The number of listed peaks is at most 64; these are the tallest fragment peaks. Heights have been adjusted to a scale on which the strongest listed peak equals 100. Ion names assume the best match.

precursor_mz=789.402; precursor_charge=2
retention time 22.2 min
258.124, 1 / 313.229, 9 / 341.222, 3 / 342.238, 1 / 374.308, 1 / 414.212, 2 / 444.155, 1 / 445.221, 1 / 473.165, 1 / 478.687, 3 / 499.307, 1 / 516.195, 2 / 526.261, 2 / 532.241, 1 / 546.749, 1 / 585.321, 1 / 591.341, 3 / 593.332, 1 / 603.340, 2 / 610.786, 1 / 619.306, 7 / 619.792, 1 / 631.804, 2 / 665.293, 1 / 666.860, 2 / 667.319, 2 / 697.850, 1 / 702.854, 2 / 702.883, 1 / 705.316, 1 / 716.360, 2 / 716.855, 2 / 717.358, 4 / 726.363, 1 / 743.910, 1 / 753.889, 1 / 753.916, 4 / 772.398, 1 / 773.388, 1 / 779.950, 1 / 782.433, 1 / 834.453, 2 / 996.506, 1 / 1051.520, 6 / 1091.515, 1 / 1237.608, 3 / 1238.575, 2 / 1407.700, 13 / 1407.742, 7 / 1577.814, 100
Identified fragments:
y5 591.341
y7 834.453
y9 1051.520
y9++ 526.261
y10 1237.608
y10++ 619.306
y12 1407.700
y13++ 753.889
b4 341.222
b13++ 716.360
y10-NH3++ 610.786
y11-NH3++ 667.319
a4 313.229
precursor 1577.814
b13++ 13C 716.855
b13++ 13C2 717.358
Plausible peptides:
1) AVGIWGC[+57.0215]KDC[+57.0215]GKVK (90%)
Chemical formula: C68H112N20O19S2
Theoretical neutral mass: 1576.7854 Da
Explained intensity: 75%
Bond coverage: 7 of 13
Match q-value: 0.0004
Source protein: Large ribosomal subunit protein eL43y (RPL37AC, Q8RXU5)
Protein positions: 51-64
Measured neutral mass: 1576.789 Da

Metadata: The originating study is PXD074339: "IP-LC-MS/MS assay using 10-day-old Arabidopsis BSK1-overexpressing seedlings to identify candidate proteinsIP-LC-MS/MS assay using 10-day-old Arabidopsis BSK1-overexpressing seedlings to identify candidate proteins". The sample was prepared from Arabidopsis thaliana. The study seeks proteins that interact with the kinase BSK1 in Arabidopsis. The sample: material: seedlings; time: 10 days; extract: anti-GFP immunoprecipitation. Digestion protease: trypsin. MS instrument: timsTOF Pro | fragmentation: CID.